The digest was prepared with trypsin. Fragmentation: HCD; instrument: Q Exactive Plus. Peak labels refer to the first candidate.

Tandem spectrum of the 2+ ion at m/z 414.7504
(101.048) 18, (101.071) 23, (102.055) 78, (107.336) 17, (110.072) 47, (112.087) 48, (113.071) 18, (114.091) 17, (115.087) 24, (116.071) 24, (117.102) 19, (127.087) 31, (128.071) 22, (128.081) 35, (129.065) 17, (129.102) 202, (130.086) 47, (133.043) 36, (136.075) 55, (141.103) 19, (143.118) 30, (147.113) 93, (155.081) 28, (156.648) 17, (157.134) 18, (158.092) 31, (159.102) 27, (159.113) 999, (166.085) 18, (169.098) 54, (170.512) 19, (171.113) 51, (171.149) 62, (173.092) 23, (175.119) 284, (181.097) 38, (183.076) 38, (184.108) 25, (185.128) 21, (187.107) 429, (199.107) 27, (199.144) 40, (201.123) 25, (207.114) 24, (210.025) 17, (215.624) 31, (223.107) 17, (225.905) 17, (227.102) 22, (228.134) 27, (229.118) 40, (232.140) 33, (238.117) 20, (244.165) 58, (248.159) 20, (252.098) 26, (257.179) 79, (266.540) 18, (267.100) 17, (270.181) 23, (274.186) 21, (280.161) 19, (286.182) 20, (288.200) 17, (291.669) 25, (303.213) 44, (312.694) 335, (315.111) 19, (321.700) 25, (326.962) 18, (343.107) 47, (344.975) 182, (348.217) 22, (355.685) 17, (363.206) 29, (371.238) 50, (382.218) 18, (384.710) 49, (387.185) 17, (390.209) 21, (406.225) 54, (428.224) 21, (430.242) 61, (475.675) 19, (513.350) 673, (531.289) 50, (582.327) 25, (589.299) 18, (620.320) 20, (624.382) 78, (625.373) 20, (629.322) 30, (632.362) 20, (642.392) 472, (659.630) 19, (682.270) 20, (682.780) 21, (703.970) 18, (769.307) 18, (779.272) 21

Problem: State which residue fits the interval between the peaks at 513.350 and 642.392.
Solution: gap=129.042; residue=glutamate (E); residue mass=129.043

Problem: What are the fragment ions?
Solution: y1+ at 175.119; y2+ at 303.213; y4+ at 513.350; y4++ at 257.179; y5+ at 642.392; y5++ at 321.700; y6++ at 371.238; b2+ at 187.107; y1-NH3+ at 158.092; y5-H2O+ at 624.382; y5-H2O++ at 312.694; b2-H2O+ at 169.098; a2+ at 159.113; internal EP-CO at 199.107; internal VE-CO at 201.123; internal EP at 227.102; internal VE at 229.118; immonium E at 102.055; immonium R-NH3 at 112.087

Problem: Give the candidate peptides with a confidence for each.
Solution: {"SVEPLKR": "very likely"}

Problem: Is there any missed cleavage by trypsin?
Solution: Yes: after K6 (1 in all).

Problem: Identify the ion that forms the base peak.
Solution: You are looking at a2+ at m/z 159.113, which corresponds to the first 2 residues (SV), charge 1+, minus CO.

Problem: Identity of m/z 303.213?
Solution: m/z 303.213: y2+, the last 2 residues (KR), charge 1+.

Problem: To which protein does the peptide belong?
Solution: VOC domain-containing protein (Mp_4g13990, A0AAF6B9P9), residues 157 to 163; number of other genes with the same peptide: 1.